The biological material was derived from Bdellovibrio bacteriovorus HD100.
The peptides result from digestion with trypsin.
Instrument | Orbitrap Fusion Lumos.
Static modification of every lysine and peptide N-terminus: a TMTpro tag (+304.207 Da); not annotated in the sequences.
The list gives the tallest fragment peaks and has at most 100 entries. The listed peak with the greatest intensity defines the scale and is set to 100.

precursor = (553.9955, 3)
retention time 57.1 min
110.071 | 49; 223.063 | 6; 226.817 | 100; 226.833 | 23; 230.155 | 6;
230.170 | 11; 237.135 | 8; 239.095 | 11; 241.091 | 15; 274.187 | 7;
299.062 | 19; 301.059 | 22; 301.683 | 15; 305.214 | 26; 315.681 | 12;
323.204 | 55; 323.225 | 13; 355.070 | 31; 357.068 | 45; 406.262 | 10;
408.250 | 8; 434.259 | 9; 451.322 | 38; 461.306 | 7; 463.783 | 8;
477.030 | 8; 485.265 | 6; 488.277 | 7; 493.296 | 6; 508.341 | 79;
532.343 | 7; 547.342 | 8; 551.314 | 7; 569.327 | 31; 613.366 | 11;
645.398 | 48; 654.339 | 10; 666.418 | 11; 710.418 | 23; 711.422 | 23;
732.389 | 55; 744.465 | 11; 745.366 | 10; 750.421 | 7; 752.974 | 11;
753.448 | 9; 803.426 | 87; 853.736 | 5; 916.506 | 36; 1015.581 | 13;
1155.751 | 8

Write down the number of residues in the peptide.
Number of residues: 9.

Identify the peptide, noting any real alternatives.
1. TYYAIVHGK (confidence 99%)

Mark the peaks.
110.071 imm(H); 237.135 int. VH; 305.214 tag ion; 323.204 y3++; 406.262 b1; 451.322 y1; 508.341 y2; 551.314 b2-H2O; 569.327 b2; 645.398 y3; 732.389 b3; 744.465 y4; 803.426 b4; 916.506 b5; 1015.581 b6

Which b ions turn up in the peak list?
b1, b2, b3, b4, b5 and b6.